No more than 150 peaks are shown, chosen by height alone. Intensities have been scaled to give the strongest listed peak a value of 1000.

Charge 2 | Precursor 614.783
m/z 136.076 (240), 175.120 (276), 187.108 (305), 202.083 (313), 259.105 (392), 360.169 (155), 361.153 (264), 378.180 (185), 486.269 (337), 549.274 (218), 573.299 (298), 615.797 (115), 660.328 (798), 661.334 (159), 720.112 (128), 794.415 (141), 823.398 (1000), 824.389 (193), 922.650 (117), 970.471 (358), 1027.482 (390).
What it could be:
1. SNGFYSSPVDR, probability 99%
Modifications: none | Chemical formula: C53H77N15O19 | Calculated monoisotopic mass: 1227.5520 Da | Explained intensity: 71% | Bonds covered: 7 of 10 | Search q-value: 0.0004 | Protein: Phosphoserine aminotransferase (BV898_07974, A0A1W0WSB0) | Position in protein: 331-341 | Taxon: Hypsibius exemplaris | Neutral mass: 1227.551 Da
Fragment assignments: 136.076 -> Y immonium; 175.120 -> y1; 202.083 -> b2; 259.105 -> b3; 486.269 -> y4; 573.299 -> y5; 660.328 -> y6; 661.334 -> y6 iso1; 823.398 -> y7; 970.471 -> y8; 1027.482 -> y9

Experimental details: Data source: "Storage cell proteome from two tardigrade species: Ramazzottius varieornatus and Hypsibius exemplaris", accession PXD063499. The study's record names Ramazzottius varieornatus and Hypsibius exemplaris. Protease: trypsin. Setup: Orbitrap Exploris 480, HCD.